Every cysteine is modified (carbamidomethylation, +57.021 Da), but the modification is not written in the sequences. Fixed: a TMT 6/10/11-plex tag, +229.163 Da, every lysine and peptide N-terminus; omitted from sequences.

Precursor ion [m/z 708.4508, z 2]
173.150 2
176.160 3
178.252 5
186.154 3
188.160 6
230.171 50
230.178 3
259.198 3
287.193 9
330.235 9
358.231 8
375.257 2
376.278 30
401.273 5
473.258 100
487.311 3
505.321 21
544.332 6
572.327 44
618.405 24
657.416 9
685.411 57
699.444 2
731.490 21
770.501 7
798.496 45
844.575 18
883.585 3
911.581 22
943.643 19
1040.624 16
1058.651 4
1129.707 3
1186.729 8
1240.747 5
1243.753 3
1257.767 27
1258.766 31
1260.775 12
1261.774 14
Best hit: GADVLLLEK (low, 60%); else GADVIILEK (very low, 35%)
The I/L forms fit the peaks equally well.
Peaks accounted for for the leading candidate: {"cleaved tag": 230.171, "a1+": 259.198, "b1+": 287.193, "a2+": 330.235, "b2+": 358.231, "y1+": 376.278, "b3+": 473.258, "y2-H2O+": 487.311, "y2+": 505.321, "a4+": 544.332, "b4+": 572.327, "y3+": 618.405, "a5+": 657.416, "b5+": 685.411, "precursor-H2O++": 699.444, "y4+": 731.490, "a6+": 770.501, "b6+": 798.496, "y5+": 844.575, "a7+": 883.585, "b7+": 911.581, "y6+": 943.643, "b8+": 1040.624, "y8+": 1129.707}

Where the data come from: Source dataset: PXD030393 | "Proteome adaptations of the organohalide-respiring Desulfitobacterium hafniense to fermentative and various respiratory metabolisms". Sample: Desulfitobacterium hafniense DCB-2. Enzymatic digestion was performed using trypsin. The instrument in this experiment was Orbitrap Fusion Lumos; ions were fragmented by HCD.